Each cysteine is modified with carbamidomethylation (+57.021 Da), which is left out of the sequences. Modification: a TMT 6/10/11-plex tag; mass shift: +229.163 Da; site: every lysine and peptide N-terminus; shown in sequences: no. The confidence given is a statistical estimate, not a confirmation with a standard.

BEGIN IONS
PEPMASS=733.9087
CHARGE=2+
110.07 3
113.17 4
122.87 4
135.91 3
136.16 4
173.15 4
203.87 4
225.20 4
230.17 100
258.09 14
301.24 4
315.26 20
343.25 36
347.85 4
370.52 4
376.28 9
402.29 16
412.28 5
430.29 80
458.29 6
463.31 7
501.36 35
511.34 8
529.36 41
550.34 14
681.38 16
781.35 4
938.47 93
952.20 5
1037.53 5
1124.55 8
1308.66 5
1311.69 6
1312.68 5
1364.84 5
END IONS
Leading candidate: LSVPCMSSK (confident)
Mods: only the fixed ones; Elemental formula: C57[13C]8H113N13[15N]2O18S2; Error: -0.7 ppm; Protein's organism: Homo sapiens; Neutral mass: 1465.803 Da
Annotation: 230.17 (tag ion), 258.09 (PC internal), 315.26 (a1), 343.25 (b1), 376.28 (y1), 402.29 (a2), 412.28 (b2-H2O), 430.29 (b2), 463.31 (y2), 501.36 (a3), 511.34 (b3-H2O), 529.36 (b3), 550.34 (y3), 681.38 (y4), 938.47 (y6), 1037.53 (y7)

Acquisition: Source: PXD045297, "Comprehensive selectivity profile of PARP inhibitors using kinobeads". Taxonomy: Homo sapiens. Conditions of this sample: material: lysate mix of HEK293, K-562, HepG2 cells and placenta; method: kinobeads pull-down, TMT labelled. Protease: trypsin.